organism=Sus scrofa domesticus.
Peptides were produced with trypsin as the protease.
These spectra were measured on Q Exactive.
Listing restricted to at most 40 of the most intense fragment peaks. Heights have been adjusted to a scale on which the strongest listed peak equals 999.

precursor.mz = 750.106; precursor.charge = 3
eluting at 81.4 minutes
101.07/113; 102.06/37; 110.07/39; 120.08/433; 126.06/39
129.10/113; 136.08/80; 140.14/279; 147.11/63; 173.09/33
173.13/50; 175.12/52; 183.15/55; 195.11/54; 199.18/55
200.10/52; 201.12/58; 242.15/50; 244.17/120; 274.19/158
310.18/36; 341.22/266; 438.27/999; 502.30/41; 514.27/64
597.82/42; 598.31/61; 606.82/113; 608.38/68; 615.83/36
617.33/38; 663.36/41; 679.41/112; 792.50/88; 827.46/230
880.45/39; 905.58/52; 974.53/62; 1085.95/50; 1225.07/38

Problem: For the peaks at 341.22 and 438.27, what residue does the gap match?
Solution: Delta = 97.05; match: proline (P) (residue mass 97.05).

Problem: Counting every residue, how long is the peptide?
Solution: The peptide is 21 residues long.

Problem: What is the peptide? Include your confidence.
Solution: QAAQKLEQFVSILIAGIPPPK
Reliability: confident

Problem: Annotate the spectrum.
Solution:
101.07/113 a1; 102.06/37 immonium E; 110.07/39 unknown; 120.08/433 immonium F; 126.06/39 unknown
129.10/113 y1-18; 136.08/80 unknown; 140.14/279 unknown; 147.11/63 y1; 173.09/33 unknown
173.13/50 int(SI-28); 175.12/52 unknown; 183.15/55 unknown; 195.11/54 int(PP); 199.18/55 unknown
200.10/52 b2; 201.12/58 int(SI); 242.15/50 int(IAG); 244.17/120 y2; 274.19/158 unknown
310.18/36 unknown; 341.22/266 y3; 438.27/999 y4; 502.30/41 unknown; 514.27/64 unknown
597.82/42 unknown; 598.31/61 unknown; 606.82/113 b11-18^2; 608.38/68 y6; 615.83/36 b11^2
617.33/38 unknown; 663.36/41 b12-18^2; 679.41/112 y7; 792.50/88 y8; 827.46/230 unknown
880.45/39 b8-17; 905.58/52 y9; 974.53/62 unknown; 1085.95/50 unknown; 1225.07/38 unknown

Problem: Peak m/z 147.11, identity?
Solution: You are looking at y1 at m/z 147.11, which corresponds to the last residue (K), charge 1+.

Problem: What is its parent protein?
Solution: Purine nucleoside phosphorylase (PNP, A0A8D2CDT2), residues 281 to 301.

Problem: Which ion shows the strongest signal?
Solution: The ion observed at m/z 438.27 is y4. It represents the last 4 residues (PPPK), charge 1+.